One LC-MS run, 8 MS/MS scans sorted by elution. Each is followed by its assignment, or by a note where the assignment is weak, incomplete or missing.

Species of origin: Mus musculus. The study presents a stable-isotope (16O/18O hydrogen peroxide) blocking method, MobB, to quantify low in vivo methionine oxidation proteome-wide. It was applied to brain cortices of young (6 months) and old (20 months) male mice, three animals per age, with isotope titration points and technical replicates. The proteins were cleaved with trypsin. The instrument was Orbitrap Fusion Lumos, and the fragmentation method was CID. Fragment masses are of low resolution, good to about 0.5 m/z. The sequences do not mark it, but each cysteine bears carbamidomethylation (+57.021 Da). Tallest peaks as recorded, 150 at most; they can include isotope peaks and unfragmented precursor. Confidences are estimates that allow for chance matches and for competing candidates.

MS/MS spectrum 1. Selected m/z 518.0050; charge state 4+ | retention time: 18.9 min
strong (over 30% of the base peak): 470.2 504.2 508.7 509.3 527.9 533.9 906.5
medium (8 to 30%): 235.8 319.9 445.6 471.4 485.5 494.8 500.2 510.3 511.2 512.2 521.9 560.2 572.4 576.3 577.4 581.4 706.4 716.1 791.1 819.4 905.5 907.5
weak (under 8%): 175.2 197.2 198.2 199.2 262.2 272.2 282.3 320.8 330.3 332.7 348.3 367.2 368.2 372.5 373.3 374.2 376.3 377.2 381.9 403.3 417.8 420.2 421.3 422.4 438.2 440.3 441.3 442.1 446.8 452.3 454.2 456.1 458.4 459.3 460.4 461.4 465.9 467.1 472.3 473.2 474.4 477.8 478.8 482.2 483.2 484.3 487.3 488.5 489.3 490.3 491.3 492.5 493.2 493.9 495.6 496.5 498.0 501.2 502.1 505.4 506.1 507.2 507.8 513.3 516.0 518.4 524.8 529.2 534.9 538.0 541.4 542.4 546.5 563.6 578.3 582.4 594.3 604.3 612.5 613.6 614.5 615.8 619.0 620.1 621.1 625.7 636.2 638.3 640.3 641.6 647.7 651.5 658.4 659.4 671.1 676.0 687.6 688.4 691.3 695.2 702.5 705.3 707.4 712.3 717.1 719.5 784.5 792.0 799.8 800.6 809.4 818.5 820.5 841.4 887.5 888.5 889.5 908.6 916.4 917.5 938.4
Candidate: GHAGGQRPEPSSPDGPAPPTR at M+1 (confidence 99%)
Marked peaks: 175.2 y(1) | 235.8 y(4)++ | 319.9 y(6)++ | 373.3 y(3) | 374.2 y(3) iso1 | 470.2 y(4) | 471.4 y(4) iso1 | 485.5 b(10)-H2O++ | 498.0 y(10)++ | 533.9 b(17)+++ | 572.4 b(12)-H2O++ | 581.4 b(12)++ | 638.3 y(6) | 716.1 b(15)++ | 791.1 b(17)-H2O++

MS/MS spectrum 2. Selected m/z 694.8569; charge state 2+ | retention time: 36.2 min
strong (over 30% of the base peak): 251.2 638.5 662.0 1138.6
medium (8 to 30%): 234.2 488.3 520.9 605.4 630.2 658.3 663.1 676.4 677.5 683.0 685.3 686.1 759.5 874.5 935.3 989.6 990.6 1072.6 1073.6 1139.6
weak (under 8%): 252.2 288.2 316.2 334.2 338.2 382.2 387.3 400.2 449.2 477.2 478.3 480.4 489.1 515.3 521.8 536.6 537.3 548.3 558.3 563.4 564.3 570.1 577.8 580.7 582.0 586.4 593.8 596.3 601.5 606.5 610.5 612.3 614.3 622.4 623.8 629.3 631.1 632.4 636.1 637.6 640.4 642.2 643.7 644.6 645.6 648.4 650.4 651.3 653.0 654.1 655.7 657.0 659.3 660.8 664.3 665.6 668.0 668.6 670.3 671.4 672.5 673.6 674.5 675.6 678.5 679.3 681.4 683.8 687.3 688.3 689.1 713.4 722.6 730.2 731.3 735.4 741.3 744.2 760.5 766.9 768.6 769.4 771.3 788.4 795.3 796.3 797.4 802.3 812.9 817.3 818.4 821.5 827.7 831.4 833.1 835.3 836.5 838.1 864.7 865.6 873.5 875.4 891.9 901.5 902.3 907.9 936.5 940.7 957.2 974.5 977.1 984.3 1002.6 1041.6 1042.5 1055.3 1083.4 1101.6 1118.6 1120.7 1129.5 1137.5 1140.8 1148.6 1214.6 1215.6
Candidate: IHM(+15.99)DDTGLTVLR at M+2 (confidence 90%)
Marked peaks: 251.2 b(2) | 288.2 y(2) | 387.3 y(3) | 488.3 y(4) | 489.1 y(4) iso1 | 601.5 y(5) | 640.4 y(6)-H2O | 658.3 y(6) | 659.3 y(6) iso1 | 759.5 y(7) | 760.5 y(7) iso1 | 874.5 y(8) | 875.4 y(8) iso1 | 989.6 y(9) | 990.6 y(9) iso1

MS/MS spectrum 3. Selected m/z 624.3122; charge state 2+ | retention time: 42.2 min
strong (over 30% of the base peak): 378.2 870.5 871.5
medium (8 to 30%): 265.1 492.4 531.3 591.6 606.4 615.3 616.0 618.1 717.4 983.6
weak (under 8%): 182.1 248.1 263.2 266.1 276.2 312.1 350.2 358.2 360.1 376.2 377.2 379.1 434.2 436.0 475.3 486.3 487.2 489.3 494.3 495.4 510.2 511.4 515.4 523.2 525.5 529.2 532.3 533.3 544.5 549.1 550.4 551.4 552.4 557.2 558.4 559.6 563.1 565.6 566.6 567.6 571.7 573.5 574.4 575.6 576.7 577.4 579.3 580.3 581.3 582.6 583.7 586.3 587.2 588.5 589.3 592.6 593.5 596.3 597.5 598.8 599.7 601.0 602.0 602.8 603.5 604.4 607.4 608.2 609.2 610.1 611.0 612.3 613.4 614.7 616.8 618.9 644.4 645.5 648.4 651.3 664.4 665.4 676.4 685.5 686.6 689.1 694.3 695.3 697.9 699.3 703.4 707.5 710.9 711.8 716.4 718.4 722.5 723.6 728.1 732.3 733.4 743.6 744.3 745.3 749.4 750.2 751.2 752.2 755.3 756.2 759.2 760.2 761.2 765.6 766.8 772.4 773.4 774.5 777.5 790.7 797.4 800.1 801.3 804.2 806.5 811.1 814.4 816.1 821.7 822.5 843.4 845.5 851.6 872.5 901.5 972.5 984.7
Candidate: DM(+15.99)LPELPSATR at M+2 (confidence 90%)
Marked peaks: 376.2 b(3) | 378.2 y(7)-H2O++ | 492.4 y(9)++ | 531.3 y(5) | 532.3 y(5) iso1 | 644.4 y(6) | 645.5 y(6) iso1 | 773.4 y(7) | 870.5 y(8) | 871.5 y(8) iso1 | 983.6 y(9) | 984.7 y(9) iso1

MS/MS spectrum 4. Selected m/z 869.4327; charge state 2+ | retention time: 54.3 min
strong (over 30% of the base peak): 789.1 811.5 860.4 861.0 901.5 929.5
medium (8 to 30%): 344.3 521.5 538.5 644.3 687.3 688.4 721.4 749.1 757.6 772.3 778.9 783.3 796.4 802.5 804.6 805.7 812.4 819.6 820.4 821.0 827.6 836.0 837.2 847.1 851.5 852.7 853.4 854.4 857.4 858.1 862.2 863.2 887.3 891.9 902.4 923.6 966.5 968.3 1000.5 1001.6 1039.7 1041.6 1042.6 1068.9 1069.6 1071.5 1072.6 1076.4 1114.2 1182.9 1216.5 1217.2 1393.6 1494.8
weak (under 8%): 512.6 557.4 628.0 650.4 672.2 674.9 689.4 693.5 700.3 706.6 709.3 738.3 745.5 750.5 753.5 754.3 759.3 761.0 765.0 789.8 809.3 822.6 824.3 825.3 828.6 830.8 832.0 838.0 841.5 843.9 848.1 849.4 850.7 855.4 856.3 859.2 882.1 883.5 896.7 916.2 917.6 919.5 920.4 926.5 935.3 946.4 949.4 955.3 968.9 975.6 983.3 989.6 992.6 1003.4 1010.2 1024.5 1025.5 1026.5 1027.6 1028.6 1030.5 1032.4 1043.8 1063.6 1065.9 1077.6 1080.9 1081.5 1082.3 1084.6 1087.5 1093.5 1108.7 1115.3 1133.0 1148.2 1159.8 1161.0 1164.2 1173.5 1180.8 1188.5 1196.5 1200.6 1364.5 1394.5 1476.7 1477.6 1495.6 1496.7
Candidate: QLFM(+15.99)EAVEQSEALPK at M+2 (confidence 65%) or Q(+0.98)LFM(+15.99)EAVEQSEALPK at M+1 (confidence 15%)
A deamidated peptide is hard to tell from a heavier isotope of the unmodified one.
Marked peaks for the leading candidate: 557.4 y(5) | 644.3 y(6) | 772.3 y(7) | 804.6 y(14)++ | 860.4 precursor-NH3++ | 883.5 y(8)-H2O | 901.5 y(8) | 902.4 y(8) iso1 | 946.4 b(8)-H2O | 1000.5 y(9) | 1001.6 y(9) iso1 | 1071.5 y(10) | 1200.6 y(11) | 1476.7 y(13)-H2O | 1494.8 y(13) | 1495.6 y(13) iso1

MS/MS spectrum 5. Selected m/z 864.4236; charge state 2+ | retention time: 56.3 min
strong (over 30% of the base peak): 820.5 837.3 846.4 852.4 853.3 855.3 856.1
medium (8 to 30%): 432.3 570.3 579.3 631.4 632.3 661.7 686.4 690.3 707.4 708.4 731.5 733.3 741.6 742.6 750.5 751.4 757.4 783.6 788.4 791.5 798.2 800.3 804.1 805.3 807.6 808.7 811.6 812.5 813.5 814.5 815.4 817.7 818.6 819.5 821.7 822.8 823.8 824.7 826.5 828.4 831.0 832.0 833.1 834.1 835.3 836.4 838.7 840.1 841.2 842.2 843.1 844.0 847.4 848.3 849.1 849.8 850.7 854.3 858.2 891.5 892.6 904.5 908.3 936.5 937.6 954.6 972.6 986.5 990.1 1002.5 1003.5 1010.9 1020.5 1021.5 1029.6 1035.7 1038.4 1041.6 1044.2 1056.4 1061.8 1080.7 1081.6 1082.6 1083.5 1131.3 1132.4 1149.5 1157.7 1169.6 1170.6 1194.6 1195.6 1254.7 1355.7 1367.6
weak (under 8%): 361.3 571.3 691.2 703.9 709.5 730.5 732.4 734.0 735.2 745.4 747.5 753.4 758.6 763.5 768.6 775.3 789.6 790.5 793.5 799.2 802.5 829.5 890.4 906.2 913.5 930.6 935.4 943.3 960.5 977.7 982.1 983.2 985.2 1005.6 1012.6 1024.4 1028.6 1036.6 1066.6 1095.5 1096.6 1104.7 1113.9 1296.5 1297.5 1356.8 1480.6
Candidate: LDDSQM(+15.99)EALQFALTK at M+2 (confidence 80%)
Marked peaks: 361.3 y(3) | 432.3 y(4) | 579.3 y(5) | 690.3 y(6)-NH3 | 707.4 y(6) | 802.5 y(7)-H2O | 820.5 y(7) | 821.7 y(7) iso1 | 835.3 b(7) | 855.3 precursor-NH3++ | 891.5 y(8) | 892.6 y(8) iso1 | 1003.5 y(9)-NH3 | 1020.5 y(9) | 1021.5 y(9) iso1 | 1480.6 y(13)-NH3

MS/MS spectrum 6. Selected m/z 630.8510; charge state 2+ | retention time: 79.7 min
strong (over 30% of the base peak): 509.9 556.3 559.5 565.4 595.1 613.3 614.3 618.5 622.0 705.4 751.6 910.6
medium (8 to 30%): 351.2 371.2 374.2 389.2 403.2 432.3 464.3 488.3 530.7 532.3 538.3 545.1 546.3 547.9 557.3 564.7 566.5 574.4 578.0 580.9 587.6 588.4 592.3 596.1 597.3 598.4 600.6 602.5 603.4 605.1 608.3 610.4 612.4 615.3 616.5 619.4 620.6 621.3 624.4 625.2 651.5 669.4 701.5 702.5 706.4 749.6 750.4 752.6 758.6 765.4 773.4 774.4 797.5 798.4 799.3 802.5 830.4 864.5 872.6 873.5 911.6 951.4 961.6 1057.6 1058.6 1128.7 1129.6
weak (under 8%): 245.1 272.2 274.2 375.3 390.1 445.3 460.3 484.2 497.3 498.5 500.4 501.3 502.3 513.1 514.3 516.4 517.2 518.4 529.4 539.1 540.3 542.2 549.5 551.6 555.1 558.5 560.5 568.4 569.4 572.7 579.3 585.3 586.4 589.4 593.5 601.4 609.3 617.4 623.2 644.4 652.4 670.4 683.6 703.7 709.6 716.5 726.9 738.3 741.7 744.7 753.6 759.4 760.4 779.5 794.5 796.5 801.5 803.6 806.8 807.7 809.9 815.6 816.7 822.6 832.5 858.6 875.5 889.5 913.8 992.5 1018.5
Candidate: IQGSGILQLFAN (confidence 99%)
Marked peaks: 351.2 y(3) | 464.3 y(4) | 538.3 b(6)-H2O | 556.3 b(6) | 557.3 b(6) iso1 | 592.3 y(5) | 593.5 y(5) iso1 | 622.0 precursor-H2O++ | 669.4 b(7) | 670.4 b(7) iso1 | 705.4 y(6) | 706.4 y(6) iso1 | 779.5 b(8)-H2O | 797.5 b(8) | 798.4 b(8) iso1 | 875.5 y(8) | 910.6 b(9) | 911.6 b(9) iso1 | 1057.6 b(10) | 1058.6 b(10) iso1 | 1128.7 b(11)

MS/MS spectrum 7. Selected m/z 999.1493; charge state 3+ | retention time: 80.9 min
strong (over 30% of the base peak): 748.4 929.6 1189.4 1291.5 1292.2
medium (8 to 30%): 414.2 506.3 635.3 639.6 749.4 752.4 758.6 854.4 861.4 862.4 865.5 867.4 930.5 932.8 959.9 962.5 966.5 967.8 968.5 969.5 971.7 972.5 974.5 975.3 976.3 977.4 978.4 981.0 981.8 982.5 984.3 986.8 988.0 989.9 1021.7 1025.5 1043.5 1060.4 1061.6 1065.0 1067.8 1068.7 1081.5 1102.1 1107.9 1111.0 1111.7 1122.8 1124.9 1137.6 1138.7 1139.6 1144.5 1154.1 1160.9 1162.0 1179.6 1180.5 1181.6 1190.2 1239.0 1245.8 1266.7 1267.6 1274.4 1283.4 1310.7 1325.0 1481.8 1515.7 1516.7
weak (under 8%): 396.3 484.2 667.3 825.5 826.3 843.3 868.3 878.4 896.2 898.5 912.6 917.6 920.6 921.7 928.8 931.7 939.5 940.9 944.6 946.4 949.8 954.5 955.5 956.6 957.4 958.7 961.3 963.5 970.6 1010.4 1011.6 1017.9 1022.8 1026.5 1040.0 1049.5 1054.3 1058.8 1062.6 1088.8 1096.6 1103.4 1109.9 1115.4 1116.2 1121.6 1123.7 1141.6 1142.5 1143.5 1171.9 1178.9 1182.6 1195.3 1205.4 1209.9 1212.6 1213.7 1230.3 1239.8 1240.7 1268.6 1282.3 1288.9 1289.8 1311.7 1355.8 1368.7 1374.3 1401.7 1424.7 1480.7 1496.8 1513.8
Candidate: GDLQPQLDSALQDVNDM(+15.99)YLLLEETEK at M+2 (confidence 70%) or GDLQPQLDSALQDVN(+0.98)DM(+15.99)YLLLEETEK at M+1 (confidence 15%) or GDLQPQLDSALQ(+0.98)DVNDM(+15.99)YLLLEETEK at M+1 (confidence 5%)
A deamidated peptide is hard to tell from a heavier isotope of the unmodified one.
Marked peaks for the leading candidate: 414.2 b(4) | 506.3 y(4) | 635.3 y(5) | 748.4 y(6) | 749.4 y(6) iso1 | 752.4 b(7) | 861.4 y(7) | 862.4 y(7) iso1 | 867.4 b(8) | 868.3 b(8) iso1 | 954.5 b(9) | 974.5 y(8) | 975.3 y(8) iso1 | 1010.4 b(18)++ | 1025.5 b(10) | 1026.5 b(10) iso1 | 1137.6 y(9) | 1138.7 b(11) | 1139.6 b(11) iso1 | 1266.7 b(12) | 1480.7 b(14) | 1513.8 y(12)

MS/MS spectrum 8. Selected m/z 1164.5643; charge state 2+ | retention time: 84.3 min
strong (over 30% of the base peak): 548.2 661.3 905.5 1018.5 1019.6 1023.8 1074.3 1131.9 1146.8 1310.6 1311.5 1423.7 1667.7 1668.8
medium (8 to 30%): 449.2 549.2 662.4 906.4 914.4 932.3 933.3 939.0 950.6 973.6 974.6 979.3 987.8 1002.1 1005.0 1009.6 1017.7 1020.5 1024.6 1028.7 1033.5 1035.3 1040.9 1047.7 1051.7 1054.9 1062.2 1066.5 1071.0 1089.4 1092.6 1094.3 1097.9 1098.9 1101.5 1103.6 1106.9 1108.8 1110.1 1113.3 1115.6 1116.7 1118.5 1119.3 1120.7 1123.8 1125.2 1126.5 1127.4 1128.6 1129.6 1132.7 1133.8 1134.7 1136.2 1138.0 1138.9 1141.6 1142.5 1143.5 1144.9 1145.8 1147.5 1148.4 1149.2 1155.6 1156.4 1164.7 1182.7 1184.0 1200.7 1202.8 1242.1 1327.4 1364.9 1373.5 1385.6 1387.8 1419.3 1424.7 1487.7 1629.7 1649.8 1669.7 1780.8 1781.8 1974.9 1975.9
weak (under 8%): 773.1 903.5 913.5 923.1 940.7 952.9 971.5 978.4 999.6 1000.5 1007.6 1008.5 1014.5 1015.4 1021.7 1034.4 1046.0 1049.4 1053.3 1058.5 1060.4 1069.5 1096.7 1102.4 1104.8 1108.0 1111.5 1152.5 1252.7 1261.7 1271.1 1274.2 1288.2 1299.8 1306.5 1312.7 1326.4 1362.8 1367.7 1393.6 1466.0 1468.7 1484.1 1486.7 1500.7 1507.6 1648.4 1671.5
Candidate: DWFVLPFLPSPDTNPTFATY (confidence 99%)
Marked peaks: 449.2 b(3) | 548.2 b(4) | 549.2 b(4) iso1 | 661.3 b(5) | 662.4 b(5) iso1 | 905.5 b(7) | 906.4 b(7) iso1 | 914.4 y(8) | 1018.5 b(8) | 1019.6 b(8) iso1 | 1115.6 b(9) | 1126.5 y(10) | 1127.4 y(10) iso1 | 1155.6 precursor-H2O++ | 1310.6 y(12) | 1311.5 y(12) iso1 | 1423.7 y(13) | 1424.7 y(13) iso1 | 1487.7 a(13) | 1629.7 b(14) | 1649.8 y(15)-H2O | 1667.7 y(15) | 1668.8 y(15) iso1 | 1780.8 y(16) | 1781.8 y(16) iso1